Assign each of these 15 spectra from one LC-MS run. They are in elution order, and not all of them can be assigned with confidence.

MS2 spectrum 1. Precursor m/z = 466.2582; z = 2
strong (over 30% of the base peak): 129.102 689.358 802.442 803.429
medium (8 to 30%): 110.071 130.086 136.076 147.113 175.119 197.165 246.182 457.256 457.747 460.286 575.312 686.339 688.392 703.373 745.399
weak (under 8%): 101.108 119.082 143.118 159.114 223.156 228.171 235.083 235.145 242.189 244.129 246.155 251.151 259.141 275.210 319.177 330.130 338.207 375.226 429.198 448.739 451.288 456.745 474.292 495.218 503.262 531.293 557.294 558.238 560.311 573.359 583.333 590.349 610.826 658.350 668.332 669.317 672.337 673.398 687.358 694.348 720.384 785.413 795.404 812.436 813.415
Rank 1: KEIADEVK [tentative, 60%]
Assigned peaks: a1 at 101.11, y1-H2O at 129.10, y1-NH3 at 130.09, y1 at 147.11, y2-H2O at 228.17, y2 at 246.18, y3 at 375.23, internal-EIAD at 429.20, parent-H2O 2+ at 457.26, parent-NH3 2+ at 457.75, b5 at 557.29, b6-H2O at 668.33, b6-NH3 at 669.32, b6 at 686.34, b7 at 785.41, y7 at 803.43

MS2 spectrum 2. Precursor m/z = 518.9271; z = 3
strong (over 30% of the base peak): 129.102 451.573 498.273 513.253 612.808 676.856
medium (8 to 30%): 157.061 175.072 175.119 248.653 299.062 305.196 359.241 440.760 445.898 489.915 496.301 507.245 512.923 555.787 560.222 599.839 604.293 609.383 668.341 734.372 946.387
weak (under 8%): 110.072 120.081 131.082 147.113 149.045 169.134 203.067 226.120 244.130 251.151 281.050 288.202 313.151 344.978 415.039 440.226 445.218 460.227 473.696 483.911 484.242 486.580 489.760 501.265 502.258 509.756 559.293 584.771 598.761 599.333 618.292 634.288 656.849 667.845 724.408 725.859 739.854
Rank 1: none found

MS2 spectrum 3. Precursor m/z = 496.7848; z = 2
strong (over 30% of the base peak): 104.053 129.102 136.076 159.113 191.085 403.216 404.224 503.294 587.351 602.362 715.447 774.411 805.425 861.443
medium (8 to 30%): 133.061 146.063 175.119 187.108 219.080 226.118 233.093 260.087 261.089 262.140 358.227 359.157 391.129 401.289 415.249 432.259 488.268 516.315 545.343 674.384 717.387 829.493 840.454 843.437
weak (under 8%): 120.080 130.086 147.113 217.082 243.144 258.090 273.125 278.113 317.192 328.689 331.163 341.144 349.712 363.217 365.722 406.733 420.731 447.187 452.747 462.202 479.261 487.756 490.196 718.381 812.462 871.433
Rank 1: YNKADIIR [fairly confident, 90%]
Modified residues: none | Backbone bonds with an ion: 6 of 7 | Protein match: Outer membrane protein assembly complex, YaeT protein (Celly_1946, F0RD67) | Location: 411-418
Assigned peaks: Y immonium at 136.08, y1 at 175.12, b2-NH3 at 261.09, b2 at 278.11, y6-NH3 2+ at 349.71, y6 2+ at 358.23, y3 at 401.29, y7-NH3 2+ at 406.73, y7 2+ at 415.25, parent-NH3 2+ at 488.27, y4 at 516.32, y5 at 587.35, y6 at 715.45, y7-NH3 at 812.46, y7 at 829.49
Probably co-isolated: MSGDVVSAAR (2+), giving b2 at 219.08, y3 at 317.19, b4 at 391.13, y4 at 404.22, b5 at 490.20, y5 at 503.29, y6 at 602.36, y7 at 717.39, y8 at 774.41, y9 at 861.44

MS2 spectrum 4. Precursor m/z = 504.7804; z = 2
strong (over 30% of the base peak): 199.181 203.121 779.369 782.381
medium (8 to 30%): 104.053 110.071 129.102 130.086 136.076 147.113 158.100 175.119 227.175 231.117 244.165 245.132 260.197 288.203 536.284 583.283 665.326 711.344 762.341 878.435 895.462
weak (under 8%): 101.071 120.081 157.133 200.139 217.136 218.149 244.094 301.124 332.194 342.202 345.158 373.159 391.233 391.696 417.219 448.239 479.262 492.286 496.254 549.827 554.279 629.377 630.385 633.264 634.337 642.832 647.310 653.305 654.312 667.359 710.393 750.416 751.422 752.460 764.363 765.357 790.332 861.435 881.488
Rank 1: LLDLHNQR [leaning, 80%]
Assigned peaks: Q immonium at 101.07, H immonium at 110.07, y1 at 175.12, a2 at 199.18, b2 at 227.18, b3 at 342.20, y6 2+ at 391.70, y3 at 417.22, y7 2+ at 448.24, y4 at 554.28, y5 at 667.36, y6-NH3 at 765.36, y6 at 782.38, y7-NH3 at 878.44, y7 at 895.46
Probably co-isolated: MVNEGFNAK (2+), giving y1 at 147.11, y2 at 218.15, b2 at 231.12, y3 at 332.19, b3 at 345.16, y4 at 479.26, y5 at 536.28, y6 at 665.33, y7 at 779.37

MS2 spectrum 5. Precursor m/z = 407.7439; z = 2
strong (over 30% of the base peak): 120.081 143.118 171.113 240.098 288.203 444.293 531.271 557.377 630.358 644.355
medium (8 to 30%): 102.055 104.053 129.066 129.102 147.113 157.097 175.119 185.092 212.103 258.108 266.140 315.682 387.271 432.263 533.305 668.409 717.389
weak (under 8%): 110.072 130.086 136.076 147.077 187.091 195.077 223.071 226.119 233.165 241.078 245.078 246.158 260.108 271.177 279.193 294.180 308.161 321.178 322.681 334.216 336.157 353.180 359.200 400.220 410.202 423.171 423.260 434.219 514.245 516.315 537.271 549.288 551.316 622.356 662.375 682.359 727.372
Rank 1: EQLGVLR [fairly confident, 90%]
Modified residues: none | Backbone bonds with an ion: 5 of 6 | Protein match: LmbE family protein (Celly_3156, F0RE18) | Location: 91-97
Assigned peaks: a1 at 102.06, y1 at 175.12, b2-H2O at 240.10, b2 at 258.11, y2-NH3 at 271.18, y5 2+ at 279.19, y2 at 288.20, b3-H2O at 353.18, y3 at 387.27, b4-H2O at 410.20, y4 at 444.29, y5 at 557.38, b6-H2O at 622.36, y6-NH3 at 668.41

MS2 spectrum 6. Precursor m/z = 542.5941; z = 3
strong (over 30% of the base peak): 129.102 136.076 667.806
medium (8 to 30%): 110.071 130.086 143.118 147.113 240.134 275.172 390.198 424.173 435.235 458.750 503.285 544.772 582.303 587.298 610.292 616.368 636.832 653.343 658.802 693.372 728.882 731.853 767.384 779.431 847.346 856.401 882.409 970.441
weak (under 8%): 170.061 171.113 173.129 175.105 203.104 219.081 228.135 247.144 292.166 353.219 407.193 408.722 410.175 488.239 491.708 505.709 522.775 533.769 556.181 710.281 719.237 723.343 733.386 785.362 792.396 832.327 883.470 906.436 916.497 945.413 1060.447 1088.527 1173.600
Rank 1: no peptide assigned

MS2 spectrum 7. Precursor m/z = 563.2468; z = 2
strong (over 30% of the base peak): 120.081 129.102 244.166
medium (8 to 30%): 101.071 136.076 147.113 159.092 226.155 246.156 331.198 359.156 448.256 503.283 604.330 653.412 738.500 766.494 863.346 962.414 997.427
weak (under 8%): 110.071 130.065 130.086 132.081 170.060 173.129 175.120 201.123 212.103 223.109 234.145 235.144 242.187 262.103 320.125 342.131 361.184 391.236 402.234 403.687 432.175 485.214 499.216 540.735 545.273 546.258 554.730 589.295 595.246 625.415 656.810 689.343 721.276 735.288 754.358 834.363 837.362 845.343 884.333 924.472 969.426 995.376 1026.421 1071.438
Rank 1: no peptide assigned

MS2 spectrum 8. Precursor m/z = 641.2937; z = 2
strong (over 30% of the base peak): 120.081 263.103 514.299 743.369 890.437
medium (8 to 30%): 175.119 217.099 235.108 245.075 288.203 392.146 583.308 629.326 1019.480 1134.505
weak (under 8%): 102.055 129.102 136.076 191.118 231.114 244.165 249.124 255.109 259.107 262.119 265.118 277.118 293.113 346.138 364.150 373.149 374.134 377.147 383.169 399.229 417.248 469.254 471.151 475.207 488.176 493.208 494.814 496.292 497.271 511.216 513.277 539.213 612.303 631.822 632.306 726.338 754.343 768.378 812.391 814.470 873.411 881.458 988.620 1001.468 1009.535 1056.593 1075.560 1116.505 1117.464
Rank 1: SFMGEDTPEIR [doubtful, 35%]; alternatively SFMGETDPEIR [doubtful, 10%]
Assigned peaks (first sequence): E immonium at 102.06, F immonium at 120.08, y1 at 175.12, b2-H2O at 217.10, b2 at 235.11, y2 at 288.20, y3 at 417.25, y4-H2O at 496.29, y4-NH3 at 497.27, y4 at 514.30

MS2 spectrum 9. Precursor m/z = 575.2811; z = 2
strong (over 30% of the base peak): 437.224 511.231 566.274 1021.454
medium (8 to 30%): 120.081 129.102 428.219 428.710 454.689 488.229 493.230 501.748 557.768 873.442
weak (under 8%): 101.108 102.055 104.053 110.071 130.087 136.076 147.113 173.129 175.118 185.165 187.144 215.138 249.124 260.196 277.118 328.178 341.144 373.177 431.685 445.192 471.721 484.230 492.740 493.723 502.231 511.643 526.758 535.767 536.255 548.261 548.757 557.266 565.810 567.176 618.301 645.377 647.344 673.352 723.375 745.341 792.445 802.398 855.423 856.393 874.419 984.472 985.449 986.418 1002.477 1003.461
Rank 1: not identified

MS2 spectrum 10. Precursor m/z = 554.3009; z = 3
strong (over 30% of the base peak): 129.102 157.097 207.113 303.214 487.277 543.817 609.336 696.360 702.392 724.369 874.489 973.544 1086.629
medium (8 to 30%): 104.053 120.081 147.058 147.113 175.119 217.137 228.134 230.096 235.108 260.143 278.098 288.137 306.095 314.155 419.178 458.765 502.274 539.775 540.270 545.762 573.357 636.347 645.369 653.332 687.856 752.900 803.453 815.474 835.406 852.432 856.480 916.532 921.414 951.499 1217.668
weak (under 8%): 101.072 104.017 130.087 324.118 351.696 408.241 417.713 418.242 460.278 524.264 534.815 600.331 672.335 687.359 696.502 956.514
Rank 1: unidentified

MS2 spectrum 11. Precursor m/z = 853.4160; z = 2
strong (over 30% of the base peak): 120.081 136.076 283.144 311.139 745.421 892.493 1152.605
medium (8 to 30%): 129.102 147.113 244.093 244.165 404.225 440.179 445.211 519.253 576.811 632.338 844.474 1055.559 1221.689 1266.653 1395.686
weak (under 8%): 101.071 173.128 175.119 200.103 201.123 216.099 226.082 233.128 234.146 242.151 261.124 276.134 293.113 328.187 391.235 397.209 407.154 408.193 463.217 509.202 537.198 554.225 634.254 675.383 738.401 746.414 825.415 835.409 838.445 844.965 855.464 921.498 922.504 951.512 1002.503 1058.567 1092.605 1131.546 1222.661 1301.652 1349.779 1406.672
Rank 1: no peptide assigned

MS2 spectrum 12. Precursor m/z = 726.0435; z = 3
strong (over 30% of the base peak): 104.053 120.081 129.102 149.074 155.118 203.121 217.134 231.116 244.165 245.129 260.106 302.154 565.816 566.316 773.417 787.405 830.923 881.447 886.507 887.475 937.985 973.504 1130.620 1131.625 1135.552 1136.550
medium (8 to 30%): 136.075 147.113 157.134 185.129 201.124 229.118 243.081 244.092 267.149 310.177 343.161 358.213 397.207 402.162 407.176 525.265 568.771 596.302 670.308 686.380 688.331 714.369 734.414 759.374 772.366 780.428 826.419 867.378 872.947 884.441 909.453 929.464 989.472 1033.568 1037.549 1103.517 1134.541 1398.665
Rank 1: none found

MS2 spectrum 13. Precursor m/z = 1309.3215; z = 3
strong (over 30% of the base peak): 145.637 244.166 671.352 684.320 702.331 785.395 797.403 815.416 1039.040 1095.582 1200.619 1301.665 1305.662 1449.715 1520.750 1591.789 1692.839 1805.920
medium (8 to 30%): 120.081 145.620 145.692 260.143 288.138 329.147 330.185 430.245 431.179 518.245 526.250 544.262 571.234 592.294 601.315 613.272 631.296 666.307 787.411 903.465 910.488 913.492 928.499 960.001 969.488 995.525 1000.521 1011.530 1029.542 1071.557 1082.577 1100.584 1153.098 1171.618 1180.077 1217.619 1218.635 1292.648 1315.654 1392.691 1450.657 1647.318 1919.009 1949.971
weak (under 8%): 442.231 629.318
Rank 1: IC[+71.0371]FTVADNAIAQAGDREFYIEVLDPQGNVLGEGTTK [tentative, 60%]
Assigned peaks: F immonium at 120.08, a2 at 260.14, b2 at 288.14, b4-H2O at 518.25, y6 at 592.29, y8-NH3 at 787.41, y12 at 1200.62, y13 at 1315.65

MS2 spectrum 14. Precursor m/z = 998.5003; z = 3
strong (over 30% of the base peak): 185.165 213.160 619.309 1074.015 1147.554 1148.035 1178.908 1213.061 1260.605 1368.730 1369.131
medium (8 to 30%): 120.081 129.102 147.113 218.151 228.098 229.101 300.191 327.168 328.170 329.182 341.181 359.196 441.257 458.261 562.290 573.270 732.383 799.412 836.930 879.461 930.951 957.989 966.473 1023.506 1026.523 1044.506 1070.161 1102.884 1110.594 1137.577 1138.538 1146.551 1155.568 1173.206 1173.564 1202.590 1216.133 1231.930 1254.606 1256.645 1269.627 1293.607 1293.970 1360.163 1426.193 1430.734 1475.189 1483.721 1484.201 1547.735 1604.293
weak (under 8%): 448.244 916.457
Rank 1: none found
Part of the spectrum fits: IVSSAPMVIKDDPTLMFTNAGMNQFKEFFLGNTEAK (4+), giving y1 at 147.11, b2 at 213.16, y2 at 218.15, b3 at 300.19, y4 at 448.24, b5 at 458.26, y6 at 619.31, y8 at 879.46, y9 at 1026.52, y10 at 1155.57, y12 at 1430.73

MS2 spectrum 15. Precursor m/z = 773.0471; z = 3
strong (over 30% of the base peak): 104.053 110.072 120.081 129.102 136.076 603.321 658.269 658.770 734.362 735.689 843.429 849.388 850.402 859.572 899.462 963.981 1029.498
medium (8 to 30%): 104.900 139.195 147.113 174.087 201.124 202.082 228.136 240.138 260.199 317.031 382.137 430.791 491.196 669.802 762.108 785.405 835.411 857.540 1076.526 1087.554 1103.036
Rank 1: none found

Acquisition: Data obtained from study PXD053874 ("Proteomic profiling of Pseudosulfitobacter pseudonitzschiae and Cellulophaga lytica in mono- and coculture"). Species listed for the study: Cellulophaga lytica and Pseudosulfitobacter pseudonitzschiae. Recorded for this sample: material: cells from agar colonies; medium: RMAR agar (1.2% agar). The sample was digested using trypsin. The spectra come from Orbitrap Exploris 480, and fragmentation was by HCD.